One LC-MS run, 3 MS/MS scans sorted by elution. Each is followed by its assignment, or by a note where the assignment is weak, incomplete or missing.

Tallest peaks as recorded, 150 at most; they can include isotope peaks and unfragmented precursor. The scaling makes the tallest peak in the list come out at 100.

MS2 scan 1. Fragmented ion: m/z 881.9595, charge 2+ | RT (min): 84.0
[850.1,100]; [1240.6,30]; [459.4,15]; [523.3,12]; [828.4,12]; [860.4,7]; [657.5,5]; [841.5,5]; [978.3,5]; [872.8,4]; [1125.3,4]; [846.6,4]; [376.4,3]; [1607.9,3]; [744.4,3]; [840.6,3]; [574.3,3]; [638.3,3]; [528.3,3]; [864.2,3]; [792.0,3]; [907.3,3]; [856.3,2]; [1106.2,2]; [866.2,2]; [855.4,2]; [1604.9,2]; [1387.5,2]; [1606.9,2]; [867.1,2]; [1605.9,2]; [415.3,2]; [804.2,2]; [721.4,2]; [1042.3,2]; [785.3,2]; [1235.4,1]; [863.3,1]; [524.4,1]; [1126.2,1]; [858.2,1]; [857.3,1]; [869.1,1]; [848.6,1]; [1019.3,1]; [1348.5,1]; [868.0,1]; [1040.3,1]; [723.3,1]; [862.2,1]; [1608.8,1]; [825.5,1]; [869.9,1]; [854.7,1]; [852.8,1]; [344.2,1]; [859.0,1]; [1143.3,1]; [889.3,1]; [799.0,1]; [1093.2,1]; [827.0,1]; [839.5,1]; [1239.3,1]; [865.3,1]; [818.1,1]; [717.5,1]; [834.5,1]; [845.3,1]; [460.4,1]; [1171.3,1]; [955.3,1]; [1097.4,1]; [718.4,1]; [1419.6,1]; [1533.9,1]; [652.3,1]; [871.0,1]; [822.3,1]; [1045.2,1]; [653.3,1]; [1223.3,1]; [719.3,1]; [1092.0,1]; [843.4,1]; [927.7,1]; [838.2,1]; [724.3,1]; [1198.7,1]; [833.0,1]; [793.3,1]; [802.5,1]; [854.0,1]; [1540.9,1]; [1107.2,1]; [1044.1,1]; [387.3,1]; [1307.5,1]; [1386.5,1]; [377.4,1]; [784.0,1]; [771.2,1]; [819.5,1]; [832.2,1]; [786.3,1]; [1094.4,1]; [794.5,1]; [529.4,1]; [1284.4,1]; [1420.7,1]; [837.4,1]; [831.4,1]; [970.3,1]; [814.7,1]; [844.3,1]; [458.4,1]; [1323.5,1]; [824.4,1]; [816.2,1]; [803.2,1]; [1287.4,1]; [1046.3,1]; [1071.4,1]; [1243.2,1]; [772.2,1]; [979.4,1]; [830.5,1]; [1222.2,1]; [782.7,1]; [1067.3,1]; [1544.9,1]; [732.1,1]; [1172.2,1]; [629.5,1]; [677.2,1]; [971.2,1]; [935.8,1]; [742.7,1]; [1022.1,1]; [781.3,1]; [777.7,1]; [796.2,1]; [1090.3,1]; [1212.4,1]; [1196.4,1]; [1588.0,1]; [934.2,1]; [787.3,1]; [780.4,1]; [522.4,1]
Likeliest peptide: [+229.1629]-NALESYAFN[+0.9840]M[+15.9949]K[+229.1629]
Estimated confidence: 0.99
Runners-up: none found
Elemental formula: C73[13C]8H125N15[15N]2O24S; Monoisotopic mass: 1761.9013 Da; Precursor error: +1.8 ppm; Residues the ladder does not order: N1-L3
Peak assignments: 1240.6 b(9) | 523.3 y(2) | 657.5 b(4) | 978.3 b(7) | 872.8 precursor-H2O 2+ | 376.4 y(1) | 744.4 b(5) | 638.3 y(3) | 528.3 b(3) | 907.3 b(6) | 856.3 y(5) | 524.4 y(2) isotope | 857.3 y(5) isotope | 377.4 y(1) isotope | 529.4 b(3) isotope | 979.4 b(7) isotope

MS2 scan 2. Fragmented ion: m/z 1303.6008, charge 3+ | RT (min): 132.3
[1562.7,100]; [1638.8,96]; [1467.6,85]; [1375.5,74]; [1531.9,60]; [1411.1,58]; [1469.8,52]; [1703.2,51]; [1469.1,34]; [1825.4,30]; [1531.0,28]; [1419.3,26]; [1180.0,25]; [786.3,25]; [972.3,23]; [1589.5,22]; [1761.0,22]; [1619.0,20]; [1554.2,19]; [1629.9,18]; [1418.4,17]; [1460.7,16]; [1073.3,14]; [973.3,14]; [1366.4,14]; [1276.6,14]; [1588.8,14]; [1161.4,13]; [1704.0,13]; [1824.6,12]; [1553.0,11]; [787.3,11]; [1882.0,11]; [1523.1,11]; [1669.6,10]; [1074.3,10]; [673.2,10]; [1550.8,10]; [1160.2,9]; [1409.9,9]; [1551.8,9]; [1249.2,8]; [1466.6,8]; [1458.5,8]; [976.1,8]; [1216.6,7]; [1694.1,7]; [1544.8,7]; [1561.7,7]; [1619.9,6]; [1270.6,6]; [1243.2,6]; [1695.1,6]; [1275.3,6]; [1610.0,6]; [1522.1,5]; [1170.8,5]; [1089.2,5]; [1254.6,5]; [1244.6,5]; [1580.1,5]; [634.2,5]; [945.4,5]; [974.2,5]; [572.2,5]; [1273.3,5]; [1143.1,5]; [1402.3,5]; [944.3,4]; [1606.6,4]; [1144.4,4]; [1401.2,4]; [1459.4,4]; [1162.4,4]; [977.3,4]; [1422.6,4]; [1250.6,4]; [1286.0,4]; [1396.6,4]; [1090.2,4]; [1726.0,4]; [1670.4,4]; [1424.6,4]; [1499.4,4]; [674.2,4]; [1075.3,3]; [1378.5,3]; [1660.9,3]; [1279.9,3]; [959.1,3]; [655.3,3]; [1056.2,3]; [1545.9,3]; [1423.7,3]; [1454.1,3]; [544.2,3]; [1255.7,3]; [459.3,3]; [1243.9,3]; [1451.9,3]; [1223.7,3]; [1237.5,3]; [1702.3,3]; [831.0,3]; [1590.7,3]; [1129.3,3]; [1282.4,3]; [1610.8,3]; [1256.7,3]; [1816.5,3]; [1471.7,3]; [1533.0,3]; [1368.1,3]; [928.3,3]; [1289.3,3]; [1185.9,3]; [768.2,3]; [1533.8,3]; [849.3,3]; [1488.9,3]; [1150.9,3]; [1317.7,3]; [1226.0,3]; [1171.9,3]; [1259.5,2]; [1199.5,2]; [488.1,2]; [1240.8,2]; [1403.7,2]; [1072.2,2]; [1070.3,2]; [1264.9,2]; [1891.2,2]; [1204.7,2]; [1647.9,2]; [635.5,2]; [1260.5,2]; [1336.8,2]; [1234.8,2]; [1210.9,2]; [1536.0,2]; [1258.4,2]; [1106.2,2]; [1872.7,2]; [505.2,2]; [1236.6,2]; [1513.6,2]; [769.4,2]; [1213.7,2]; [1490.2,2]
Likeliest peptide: [+229.1629]-DNLTLWTSDM[+15.9949]QGDGEEQN[-17.0265]K[+229.1629]EALQDVEDENQ
Estimated confidence: 0.15
Runners-up: [+229.1629]-DNLTLWTSDM[+15.9949]QGDGEEQ[-17.0265]NK[+229.1629]EALQDVEDENQ, 0.15
Peak assignments, taking the likeliest candidate: 1467.6 b(22) 2+ | 1375.5 b(20) 2+ or y(22) 2+ | 1411.1 b(21) 2+ | 1703.2 b(26) 2+ | 1469.1 y(24) 2+ | 1531.0 b(23) 2+ | 1180.0 y(19) 2+ | 786.3 b(5) | 972.3 b(6) | 1589.5 b(12)-H2O | 1619.0 y(26) 2+ | 1418.4 y(23) 2+ | 1073.3 b(7) | 973.3 b(6) isotope | 1588.8 b(24) 2+ | 1824.6 b(28) 2+ | 1553.0 y(25)-H2O 2+ | 787.3 b(5) isotope | 1882.0 b(29) 2+ | 1669.6 y(27) 2+ | 1074.3 b(7) isotope | 673.2 b(4) | 1550.8 b(11) | 1160.2 y(10) | 1551.8 b(11) isotope | 1458.5 b(22)-NH3 2+ or b(22)-H2O 2+ | 976.1 y(8) | 1089.2 y(9) | 634.2 y(5) | 572.2 b(3) | 977.3 y(8) isotope | 1422.6 b(10) | 1090.2 y(9) isotope | 674.2 b(4) isotope | 1423.7 b(10) isotope | 544.2 a(3) | 1289.3 y(11)

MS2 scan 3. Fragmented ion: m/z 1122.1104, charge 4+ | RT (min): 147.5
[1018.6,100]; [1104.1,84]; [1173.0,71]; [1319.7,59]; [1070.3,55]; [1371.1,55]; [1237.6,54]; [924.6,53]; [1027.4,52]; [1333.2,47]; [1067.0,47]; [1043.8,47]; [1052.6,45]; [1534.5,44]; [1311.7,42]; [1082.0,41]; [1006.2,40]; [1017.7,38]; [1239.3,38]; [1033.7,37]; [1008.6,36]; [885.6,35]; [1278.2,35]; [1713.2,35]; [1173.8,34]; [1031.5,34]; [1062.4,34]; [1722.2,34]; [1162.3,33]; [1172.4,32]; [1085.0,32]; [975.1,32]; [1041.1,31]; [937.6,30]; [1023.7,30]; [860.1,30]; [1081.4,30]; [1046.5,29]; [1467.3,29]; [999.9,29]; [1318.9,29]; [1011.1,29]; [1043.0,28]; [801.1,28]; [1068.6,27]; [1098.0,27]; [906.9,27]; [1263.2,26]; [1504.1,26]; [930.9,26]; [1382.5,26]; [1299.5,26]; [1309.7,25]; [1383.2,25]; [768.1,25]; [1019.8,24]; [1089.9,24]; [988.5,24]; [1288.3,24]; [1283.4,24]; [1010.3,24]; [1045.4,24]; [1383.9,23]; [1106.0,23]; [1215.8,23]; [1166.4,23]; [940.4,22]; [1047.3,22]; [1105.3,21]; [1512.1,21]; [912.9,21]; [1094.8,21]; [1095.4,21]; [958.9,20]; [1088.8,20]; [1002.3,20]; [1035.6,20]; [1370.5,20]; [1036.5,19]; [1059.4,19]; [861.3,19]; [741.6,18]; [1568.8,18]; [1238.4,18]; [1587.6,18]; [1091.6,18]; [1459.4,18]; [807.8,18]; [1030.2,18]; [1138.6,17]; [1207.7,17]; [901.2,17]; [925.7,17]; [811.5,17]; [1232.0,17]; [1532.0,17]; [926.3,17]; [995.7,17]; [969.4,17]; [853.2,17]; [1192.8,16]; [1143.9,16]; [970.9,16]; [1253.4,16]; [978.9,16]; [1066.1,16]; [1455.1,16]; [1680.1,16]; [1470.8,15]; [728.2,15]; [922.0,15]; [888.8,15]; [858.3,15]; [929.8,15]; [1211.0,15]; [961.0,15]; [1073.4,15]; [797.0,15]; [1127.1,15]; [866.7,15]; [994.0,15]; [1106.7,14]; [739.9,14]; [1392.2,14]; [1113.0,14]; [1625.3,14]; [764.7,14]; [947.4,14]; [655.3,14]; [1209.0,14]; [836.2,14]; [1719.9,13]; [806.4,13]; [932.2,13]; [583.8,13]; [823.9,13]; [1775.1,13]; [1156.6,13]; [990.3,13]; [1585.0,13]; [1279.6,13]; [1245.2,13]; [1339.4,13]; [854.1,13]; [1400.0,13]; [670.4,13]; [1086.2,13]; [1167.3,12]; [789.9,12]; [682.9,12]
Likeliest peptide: unidentified

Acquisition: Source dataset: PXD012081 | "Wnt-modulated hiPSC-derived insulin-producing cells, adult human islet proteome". Taxonomy: Homo sapiens. The study tests whether modulating Wnt signalling (WNT3A, WNT4, WNT5A, WNT5B, WNT5A plus WNT5B, or the tankyrase inhibitor G007-LK) helps hiPSC-derived stage 7 insulin-producing cells mature toward adult human islets. Cells from three hiPSC lines at stages S6, S7 day 7, S7 day 14 and Wnt-modulated S7 cells, together with pooled adult human islets, were compared by TMT 11-plex global proteomics. Each LC-MS run is one basic-pH fraction of a multiplexed pool, so each run holds all conditions. The sample: run type: fraction series; material: hiPSC-derived pancreatic endocrine cells and adult pancreatic islets (mixed in TMT pool); extract: basic pH reversed-phase peptide fraction. Peptides were generated by digestion with trypsin. Run on Orbitrap Fusion, fragmented with CID. Expect fragment mass errors of up to 0.5 m/z.